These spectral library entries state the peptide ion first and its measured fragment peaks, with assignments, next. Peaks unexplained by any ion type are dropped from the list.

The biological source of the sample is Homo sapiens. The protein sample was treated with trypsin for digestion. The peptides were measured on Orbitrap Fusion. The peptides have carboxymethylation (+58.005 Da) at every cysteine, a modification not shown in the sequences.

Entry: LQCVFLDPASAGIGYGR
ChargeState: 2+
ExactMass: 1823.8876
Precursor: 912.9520
MZ: [120.081, 136.076, 232.141, 233.097, 242.151, 261.091, 290.080, 403.166, 452.226, 622.333, 780.400, 851.432, 948.495, 1063.523, 1176.603, 1323.668, 1583.758]
rel: [8, 5, 5, 5, 27, 8, 4, 22, 7, 7, 6, 6, 100, 21, 14, 13, 5]
annotation: ["immonium F", "immonium Y", "y2", "int(CV-CO)", "b2", "int(CV)", "int(QC)", "b3", "y4", "y6", "y8", "y9", "y10", "y11", "y12", "y13", "y15"]
Posterior probability: 99%

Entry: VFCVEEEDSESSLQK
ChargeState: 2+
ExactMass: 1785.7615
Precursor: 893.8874
MZ: [120.081, 129.102, 130.086, 147.113, 219.149, 229.118, 233.096, 241.081, 247.145, 257.160, 258.145, 259.092, 261.091, 275.172, 281.096, 309.092, 380.161, 388.256, 390.136, 408.161, 475.290, 519.182, 537.204, 562.324, 691.364, 778.400, 1004.453, 1022.473, 1133.500, 1151.515, 1262.558, 1280.562, 1379.634, 1540.642]
rel: [43, 7, 9, 11, 88, 11, 33, 5, 100, 7, 13, 8, 23, 10, 9, 11, 10, 10, 18, 80, 21, 8, 12, 37, 10, 32, 9, 45, 8, 48, 15, 50, 19, 15]
annotation: ["immonium F", "y1-H2O", "y1-NH3", "y1", "a2", "int(VE)", "int(CV-CO)", "int(EE-H2O)", "b2", "y2-H2O", "y2-NH3", "int(EE)", "int(CV)", "y2", "int(FC-CO)", "int(FC)", "a3", "y3", "int(CVE)", "b3", "y4", "int(CVEE)", "int(FCVE)", "y5", "y6", "y7", "y9-H2O", "y9", "y10-H2O", "y10", "y11-H2O", "y11", "y12", "y13"]
Posterior probability: 99%